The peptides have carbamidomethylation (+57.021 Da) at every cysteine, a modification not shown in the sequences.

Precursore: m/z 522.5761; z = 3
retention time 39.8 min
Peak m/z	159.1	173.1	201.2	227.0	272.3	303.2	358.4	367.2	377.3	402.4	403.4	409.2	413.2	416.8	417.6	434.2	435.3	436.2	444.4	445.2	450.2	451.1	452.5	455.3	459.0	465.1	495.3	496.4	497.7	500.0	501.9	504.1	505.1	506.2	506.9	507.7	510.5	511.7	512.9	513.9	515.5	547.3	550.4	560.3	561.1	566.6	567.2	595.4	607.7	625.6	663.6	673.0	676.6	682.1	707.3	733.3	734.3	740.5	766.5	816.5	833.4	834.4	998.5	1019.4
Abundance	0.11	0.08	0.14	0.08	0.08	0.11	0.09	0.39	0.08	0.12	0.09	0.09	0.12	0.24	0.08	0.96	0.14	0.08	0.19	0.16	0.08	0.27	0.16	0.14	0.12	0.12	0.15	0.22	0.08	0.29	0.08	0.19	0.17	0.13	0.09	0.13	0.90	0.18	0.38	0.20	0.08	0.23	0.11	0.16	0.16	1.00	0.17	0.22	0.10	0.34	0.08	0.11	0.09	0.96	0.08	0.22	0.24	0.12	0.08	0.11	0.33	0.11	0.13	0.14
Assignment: HGFDGGYVWLGDSR (fairly confident, 90%)
Formula: C71H96N20O21 | Precursor error: +0.4 ppm | Intensity explained: 41% | Cleavages seen: 5 of 13 | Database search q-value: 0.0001 | Protein match: Large ribosomal subunit protein uL3m (Tb03.5L5.850, Q580R4) | Protein positions: 262-275 | Organism: Trypanosoma brucei | Residues whose order the peaks leave open: H1-Y7, D12-R14
Identified fragments: 159.1 W immonium, 367.2 y6(2+), 377.3 y3, 416.8 y7(2+), 434.2 y4, 435.3 y4 iso1, 510.5 b9(2+), 547.3 y5, 566.6 b10(2+), 595.4 b11(2+), 733.3 y6, 734.3 b7, 833.4 b8, 834.4 b8 iso1, 1019.4 b9

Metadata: Species of origin: Trypanosoma brucei brucei TREU927. Sample conditions: strain: TREU927; material: affinity-purified mitoribosomal small subunit assembly intermediate. The protease used was trypsin. For these measurements the instrument was LTQ Orbitrap Elite. Fragments were measured at unit resolution, so match them within 0.5 m/z.